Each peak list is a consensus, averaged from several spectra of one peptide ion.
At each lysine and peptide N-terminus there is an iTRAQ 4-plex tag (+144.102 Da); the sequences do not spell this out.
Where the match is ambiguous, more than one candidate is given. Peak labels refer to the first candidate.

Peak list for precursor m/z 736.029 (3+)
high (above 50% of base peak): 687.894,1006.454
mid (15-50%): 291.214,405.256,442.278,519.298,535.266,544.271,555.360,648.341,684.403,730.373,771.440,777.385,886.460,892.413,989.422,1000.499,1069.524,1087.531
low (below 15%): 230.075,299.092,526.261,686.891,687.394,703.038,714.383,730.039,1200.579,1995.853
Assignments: y1+ at 291.214 | y2+ at 405.256 | y3+ at 519.298 | y4+ at 648.341 | y5+ at 777.385 | y6+ at 892.413 | y7+ at 1006.454 | b3+ at 442.278 | b4+ at 555.360 | b5+ at 684.403 | b6+ at 771.440 | b7+ at 886.460 | b8+ at 1000.499 | b9+ at 1087.531 | y7-NH3+ at 989.422 | b9-H2O+ at 1069.524 | int DN at 230.075
Likeliest peptide: PSILESDNSLNDEENNK
Probability: 0.98
Other contenders: none
Mods: only the fixed ones

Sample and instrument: Taxonomy: Plasmodium falciparum. Fragmentation method: HCD.